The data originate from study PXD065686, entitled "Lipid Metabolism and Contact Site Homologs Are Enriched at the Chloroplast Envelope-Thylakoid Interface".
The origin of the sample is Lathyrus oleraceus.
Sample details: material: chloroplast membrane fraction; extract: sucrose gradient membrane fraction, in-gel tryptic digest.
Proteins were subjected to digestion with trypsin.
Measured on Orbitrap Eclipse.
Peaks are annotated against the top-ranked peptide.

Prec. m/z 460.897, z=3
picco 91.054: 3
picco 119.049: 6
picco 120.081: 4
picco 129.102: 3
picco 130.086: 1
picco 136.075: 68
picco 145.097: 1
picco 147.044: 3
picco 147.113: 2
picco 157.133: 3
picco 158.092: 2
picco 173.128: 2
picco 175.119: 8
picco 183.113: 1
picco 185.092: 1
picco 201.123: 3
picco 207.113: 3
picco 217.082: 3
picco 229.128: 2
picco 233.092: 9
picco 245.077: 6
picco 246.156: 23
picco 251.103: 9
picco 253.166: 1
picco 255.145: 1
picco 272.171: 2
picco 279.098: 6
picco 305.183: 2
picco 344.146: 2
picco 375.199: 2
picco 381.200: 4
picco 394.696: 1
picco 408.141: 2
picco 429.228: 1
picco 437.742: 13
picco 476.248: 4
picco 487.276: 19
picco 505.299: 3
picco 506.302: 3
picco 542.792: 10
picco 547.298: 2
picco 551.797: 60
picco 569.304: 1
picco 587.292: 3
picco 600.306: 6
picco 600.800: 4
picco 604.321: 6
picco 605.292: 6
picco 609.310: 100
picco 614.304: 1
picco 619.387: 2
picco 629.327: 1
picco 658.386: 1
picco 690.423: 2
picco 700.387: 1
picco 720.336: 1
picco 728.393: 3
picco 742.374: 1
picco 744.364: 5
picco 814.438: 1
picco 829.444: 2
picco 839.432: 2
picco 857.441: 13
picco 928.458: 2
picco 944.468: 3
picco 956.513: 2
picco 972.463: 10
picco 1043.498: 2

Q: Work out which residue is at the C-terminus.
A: R, arginine.

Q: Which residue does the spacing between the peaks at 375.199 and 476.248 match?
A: The residue matching the gap of 101.049 is threonine (T), residue mass 101.048.

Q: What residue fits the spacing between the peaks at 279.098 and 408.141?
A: The match is glutamate (E): gap 129.043, residue mass 129.043.

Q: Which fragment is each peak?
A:
  136.075 imm(Y)
  158.092 y1-NH3
  175.119 y1
  217.082 DE-CO internal
  229.128 y2-NH3
  245.077 DE internal
  246.156 y2
  251.103 a2
  279.098 b2
  344.146 DEV internal
  375.199 y3
  381.200 y6 2+
  408.141 b3
  429.228 y7-NH3 2+
  437.742 y7 2+
  476.248 y4
  487.276 y8 2+
  542.792 y9-H2O 2+
  551.797 y9 2+
  600.306 y10-H2O 2+
  600.800 y10-NH3 2+
  605.292 y5
  609.310 y10 2+
  744.364 y6-NH3
  857.441 y7-NH3
  956.513 y8-NH3

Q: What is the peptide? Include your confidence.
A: YDEVLRETEAR
Assignment confidence: 99%

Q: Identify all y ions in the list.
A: y1, y2, y3, y4, y5, y6, y7, y8, y9 and y10.

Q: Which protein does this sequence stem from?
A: Protein RETICULATA, chloroplastic (KIW84_034296, A0A9D4Y2F9, Pisum sativum), residues 166 to 176.

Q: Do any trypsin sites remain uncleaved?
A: The count is 1, after R6.

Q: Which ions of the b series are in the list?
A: b2 and b3.